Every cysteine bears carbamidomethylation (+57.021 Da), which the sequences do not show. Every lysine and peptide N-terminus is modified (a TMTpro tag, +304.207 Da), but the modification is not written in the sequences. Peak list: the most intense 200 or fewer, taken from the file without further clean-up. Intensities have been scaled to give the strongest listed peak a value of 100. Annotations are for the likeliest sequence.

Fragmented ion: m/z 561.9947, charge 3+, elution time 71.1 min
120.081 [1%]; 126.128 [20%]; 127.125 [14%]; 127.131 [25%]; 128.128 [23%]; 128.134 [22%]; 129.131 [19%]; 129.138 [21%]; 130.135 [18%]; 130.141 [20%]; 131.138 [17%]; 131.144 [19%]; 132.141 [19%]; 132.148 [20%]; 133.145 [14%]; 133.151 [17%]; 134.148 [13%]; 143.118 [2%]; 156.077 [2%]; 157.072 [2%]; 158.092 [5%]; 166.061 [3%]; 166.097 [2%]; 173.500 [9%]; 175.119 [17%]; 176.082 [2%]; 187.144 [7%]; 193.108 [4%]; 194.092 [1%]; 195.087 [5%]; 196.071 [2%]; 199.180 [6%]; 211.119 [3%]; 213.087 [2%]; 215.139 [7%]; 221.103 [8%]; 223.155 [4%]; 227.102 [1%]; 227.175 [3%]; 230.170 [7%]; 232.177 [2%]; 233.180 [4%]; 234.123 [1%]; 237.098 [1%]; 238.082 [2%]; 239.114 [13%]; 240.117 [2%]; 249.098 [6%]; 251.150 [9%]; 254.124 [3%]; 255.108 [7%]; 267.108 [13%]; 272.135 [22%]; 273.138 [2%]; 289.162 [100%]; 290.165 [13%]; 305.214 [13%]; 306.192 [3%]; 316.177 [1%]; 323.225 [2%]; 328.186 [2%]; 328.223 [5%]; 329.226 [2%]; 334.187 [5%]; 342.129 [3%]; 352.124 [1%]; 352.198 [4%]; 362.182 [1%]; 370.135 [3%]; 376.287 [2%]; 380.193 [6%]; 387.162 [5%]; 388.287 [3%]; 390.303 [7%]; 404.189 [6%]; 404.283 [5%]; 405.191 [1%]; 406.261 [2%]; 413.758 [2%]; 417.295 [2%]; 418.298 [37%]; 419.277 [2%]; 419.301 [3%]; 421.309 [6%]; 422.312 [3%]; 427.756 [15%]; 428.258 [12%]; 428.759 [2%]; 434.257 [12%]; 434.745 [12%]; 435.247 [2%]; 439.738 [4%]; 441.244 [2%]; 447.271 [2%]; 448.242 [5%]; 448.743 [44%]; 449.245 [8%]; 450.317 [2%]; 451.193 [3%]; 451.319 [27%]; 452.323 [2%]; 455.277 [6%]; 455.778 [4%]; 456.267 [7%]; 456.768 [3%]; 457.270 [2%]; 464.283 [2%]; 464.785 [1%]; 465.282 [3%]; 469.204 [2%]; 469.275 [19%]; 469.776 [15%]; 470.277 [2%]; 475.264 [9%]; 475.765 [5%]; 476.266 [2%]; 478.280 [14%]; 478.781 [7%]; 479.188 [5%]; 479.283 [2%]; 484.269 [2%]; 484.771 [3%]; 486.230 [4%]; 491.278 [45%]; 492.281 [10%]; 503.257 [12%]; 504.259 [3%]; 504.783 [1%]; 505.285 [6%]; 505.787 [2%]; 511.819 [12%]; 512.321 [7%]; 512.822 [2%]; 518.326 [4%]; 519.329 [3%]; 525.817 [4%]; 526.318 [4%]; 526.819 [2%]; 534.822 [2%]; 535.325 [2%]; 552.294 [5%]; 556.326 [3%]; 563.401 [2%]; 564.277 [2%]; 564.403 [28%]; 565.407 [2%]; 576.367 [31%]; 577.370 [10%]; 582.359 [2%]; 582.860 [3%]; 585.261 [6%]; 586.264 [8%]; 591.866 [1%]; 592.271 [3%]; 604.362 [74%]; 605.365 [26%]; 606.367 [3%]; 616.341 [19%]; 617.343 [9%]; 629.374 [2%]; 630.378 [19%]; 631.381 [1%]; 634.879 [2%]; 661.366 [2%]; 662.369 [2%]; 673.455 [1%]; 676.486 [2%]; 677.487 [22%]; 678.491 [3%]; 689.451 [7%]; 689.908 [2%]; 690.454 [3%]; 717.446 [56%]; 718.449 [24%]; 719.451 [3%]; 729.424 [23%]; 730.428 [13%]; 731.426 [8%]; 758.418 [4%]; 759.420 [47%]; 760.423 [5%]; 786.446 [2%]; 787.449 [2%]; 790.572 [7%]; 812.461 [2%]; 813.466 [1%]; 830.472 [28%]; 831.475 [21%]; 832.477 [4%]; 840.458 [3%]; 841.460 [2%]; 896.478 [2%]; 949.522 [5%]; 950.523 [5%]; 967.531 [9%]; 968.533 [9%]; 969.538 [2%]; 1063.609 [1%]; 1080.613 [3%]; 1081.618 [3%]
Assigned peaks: y(1) +R (175.119), y(2) +N (289.162), y(3) +D (404.189), y(4) +V (503.257), y(5) +I (616.341), y(6) +L (729.424), y(7) +T (830.472), y(8) +H (967.531), y(8) 2+ (484.269), y(9) +I (1080.613), b(1) +E (434.257), b(2) +G (491.278), b(3) +I (604.362), b(4) +I (717.446), b(5) 2+ +H (427.756), b(6) 2+ +T (478.280), b(7) 2+ +L (534.822), y(1)-NH3 (158.092), y(2)-NH3 (272.135), y(3)-NH3 (387.162), y(4)-NH3 (486.230), y(7)-H2O (812.461), y(8)-H2O (949.522), y(8)-H2O 2+ (475.264), b(6)-H2O 2+ (469.275), b(7)-H2O 2+ (525.817), b(8)-H2O 2+ (582.359), a(1) (406.261), a(3) (576.367), a(4) (689.451), int(TL-CO) (187.144), int(II-CO) (199.180), int(HT-CO) (211.119), int(TL) (215.139), int(HT-H2O) (221.103), int(IH-CO) (223.155), int(II) (227.175), int(HT) (239.114), int(IH) (251.150), int(IVD) (328.186), int(TLI) (328.223), int(IHT-H2O) (334.187), int(IHT) (352.198), int(IIHT) (465.282), tag ion (305.214), reporter (126.128), reporter (127.125), reporter (127.131), reporter (128.128), reporter (128.134), reporter (129.131), reporter (129.138), reporter (130.135), reporter (130.141), reporter (131.138), reporter (131.144), reporter (132.141), reporter (132.148), reporter (133.145), reporter (133.151), reporter (134.148), int(HT) isotope (240.117), y(2)-NH3 isotope (273.138), y(2) isotope (290.165), int(TLI) isotope (329.226), y(3) isotope (405.191), b(5) 2+ isotope (428.258), b(5) 2+ 2nd isotope (428.759), b(6)-H2O 2+ isotope (469.776), b(6)-H2O 2+ 2nd isotope (470.277), y(8)-H2O 2+ isotope (475.765), y(8)-H2O 2+ 2nd isotope (476.266), b(6) 2+ isotope (478.781), b(6) 2+ 2nd isotope (479.283), b(2) isotope (492.281), y(4) isotope (504.259), b(7)-H2O 2+ isotope (526.318), b(7)-H2O 2+ 2nd isotope (526.819), b(7) 2+ isotope (535.325), a(3) isotope (577.370), b(8)-H2O 2+ isotope (582.860), b(3) isotope (605.365), b(3) 2nd isotope (606.367), y(5) isotope (617.343), a(4) isotope (690.454), b(4) isotope (718.449), b(4) 2nd isotope (719.451), y(6) isotope (730.428), y(6) 2nd isotope (731.426), y(7)-H2O isotope (813.466), y(7) isotope (831.475), y(7) 2nd isotope (832.477), y(8)-H2O isotope (950.523), y(8) isotope (968.533), y(8) 2nd isotope (969.538), y(9) isotope (1081.618)
Sequence: EGIIHTLIVDNR - 99%
Calculated mass: 1682.9640 Da
Mass error: -1.0 ppm
Intensity explained: 68%
Bonds covered: 11 of 11
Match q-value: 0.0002
Observed mass: 1682.962 Da
Residues whose order the peaks leave open: none

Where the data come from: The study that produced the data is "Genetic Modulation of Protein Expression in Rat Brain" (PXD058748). Biological source: Rattus norvegicus. Experimental condition: material: whole brain. The proteins had been digested by trypsin. Instrument and fragmentation method: Orbitrap Fusion, HCD.